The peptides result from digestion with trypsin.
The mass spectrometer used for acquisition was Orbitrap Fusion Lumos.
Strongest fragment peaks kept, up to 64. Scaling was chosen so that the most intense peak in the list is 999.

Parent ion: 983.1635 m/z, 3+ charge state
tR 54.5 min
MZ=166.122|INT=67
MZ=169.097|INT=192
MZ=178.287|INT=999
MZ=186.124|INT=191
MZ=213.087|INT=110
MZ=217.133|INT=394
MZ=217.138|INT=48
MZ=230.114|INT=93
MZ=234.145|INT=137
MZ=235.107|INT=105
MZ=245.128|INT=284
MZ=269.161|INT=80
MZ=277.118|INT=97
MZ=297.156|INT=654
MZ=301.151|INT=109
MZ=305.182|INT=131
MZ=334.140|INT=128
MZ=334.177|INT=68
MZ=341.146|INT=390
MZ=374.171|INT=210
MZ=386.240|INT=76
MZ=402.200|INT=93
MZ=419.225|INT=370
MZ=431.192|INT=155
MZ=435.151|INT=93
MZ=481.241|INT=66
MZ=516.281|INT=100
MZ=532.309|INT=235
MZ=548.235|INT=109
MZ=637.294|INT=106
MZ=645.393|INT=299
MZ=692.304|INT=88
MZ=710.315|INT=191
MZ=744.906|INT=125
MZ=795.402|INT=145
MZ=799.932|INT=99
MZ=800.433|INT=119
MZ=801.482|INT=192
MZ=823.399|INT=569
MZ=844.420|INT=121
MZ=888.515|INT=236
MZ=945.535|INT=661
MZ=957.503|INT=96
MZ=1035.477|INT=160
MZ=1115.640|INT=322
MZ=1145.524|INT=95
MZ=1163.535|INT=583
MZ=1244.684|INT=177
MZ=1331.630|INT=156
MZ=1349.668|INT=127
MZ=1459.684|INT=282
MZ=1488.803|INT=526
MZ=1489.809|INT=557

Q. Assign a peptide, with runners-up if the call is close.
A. KFFGDDLPDQPAQPFEGLGSGVIINASK
Est. probability: 99%

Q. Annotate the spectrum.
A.
234.15	y_2
305.18	y_3
419.23	y_4
532.31	y_5
645.39	y_6
801.48	y_8
888.52	y_9
945.54	y_10
1115.64	y_12
1244.68	y_13
1488.80	y_15
744.91	y_15^2
710.32	b_6
823.40	b_7
1035.48	b_9
1163.54	b_10
1331.63	b_12
1459.68	b_13
402.20	y_4-NH3
799.93	y_16-H2O^2
692.30	b_6-H2O
1145.52	b_10-H2O
795.40	a_7
169.10	PA internal
213.09	PD internal
217.13	PF-CO internal
245.13	PF internal
277.12	FE internal
297.16	QPA internal
301.15	GSGV internal
334.14	FEG internal
341.15	PDQ internal
374.17	PFE internal
431.19	PFEG internal
435.15	FGDD internal
637.29	PDQPAQ internal
800.43	y_16-H2O^2 isotope
1489.81	y_15 isotope

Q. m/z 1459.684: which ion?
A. The identity of the m/z 1459.684 peak is b_13: the first 13 residues (KFFGDDLPDQPAQ), charge 1+.